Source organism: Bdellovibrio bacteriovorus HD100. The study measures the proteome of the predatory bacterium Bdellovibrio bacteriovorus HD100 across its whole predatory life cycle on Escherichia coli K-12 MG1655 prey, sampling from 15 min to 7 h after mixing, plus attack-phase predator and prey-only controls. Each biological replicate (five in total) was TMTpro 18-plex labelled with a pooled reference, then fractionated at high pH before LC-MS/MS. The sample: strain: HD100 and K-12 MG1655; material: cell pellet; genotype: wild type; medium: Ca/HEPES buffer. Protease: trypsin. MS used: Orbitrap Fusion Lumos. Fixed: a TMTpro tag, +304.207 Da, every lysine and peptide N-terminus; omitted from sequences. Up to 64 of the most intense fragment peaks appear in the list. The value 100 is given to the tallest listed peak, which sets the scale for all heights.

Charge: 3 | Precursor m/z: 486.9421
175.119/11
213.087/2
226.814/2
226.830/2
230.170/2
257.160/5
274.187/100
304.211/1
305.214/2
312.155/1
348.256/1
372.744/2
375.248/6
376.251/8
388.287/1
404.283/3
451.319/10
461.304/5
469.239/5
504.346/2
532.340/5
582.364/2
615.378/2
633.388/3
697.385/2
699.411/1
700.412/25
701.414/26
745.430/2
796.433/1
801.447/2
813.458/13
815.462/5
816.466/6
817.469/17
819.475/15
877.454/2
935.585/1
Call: VGATEDMK (fairly high, 90%)
Modified residues: only the fixed ones | Molecular formula: C50[13C]14H109N11[15N]4O20S | Calculated mass: 1457.8045 Da | Error: -0.0 ppm | Explained intensity: 13% | Bond coverage: 7 of 7 | From protein: Regulator protein pilR (pilR, Q6MMW0) | Residues: 267-274 | Protein's organism: Bdellovibrio bacteriovorus
What each peak is:
ion	m/z
tag ion	305.214
b1	404.283
y1	451.319
b2	461.304
a3	504.346
b3	532.340
y2	582.364
b4-18	615.378
b4	633.388
y3	697.385
b6	877.454